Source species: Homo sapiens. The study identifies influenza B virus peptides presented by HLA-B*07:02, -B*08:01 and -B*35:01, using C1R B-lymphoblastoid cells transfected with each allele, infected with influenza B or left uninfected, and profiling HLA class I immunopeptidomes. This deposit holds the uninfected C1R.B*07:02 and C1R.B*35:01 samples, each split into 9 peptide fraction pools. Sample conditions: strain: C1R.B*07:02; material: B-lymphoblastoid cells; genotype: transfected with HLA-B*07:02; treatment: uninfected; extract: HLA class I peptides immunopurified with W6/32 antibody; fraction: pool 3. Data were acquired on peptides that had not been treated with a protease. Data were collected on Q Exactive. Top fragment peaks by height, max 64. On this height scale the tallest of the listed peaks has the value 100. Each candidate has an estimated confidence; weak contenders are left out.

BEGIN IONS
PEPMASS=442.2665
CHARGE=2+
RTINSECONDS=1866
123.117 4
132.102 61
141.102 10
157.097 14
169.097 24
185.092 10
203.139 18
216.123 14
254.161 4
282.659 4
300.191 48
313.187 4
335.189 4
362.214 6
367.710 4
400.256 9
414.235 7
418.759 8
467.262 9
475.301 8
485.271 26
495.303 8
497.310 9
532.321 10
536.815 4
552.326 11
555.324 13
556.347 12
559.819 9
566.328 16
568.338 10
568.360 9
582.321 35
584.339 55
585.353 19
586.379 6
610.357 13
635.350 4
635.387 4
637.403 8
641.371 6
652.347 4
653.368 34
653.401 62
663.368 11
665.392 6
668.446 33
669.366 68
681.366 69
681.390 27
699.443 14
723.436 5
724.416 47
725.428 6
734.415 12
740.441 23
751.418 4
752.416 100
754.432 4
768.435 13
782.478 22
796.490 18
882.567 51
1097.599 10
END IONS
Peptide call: SPTKAVPAL
Probability correct: 95%
Other possibilities: n/a
Formula: C40H70N10O12; Monoisotopic mass: 882.5175 Da; Cleavages seen: 7 of 8; From protein: Nonsense-mediated mRNA decay factor SMG7 (SMG7, Q92540); Residues: 770-778; Species: Homo sapiens; Measured neutral mass: 882.518 Da; Order taken from the database: T3-K4
Explained peaks: {"132.10": "y1", "157.10": "a2", "185.09": "b2", "203.14": "y2", "300.19": "y3", "367.71": "b8-H2O++", "400.26": "internal-TKAV", "414.24": "b4", "467.26": "b5-H2O", "485.27": "b5", "497.31": "internal-PTKAV", "556.35": "a6", "566.33": "b6-H2O", "584.34": "b6", "653.40": "a7", "681.39": "b7", "699.44": "y7", "734.42": "b8-H2O", "796.49": "y8"}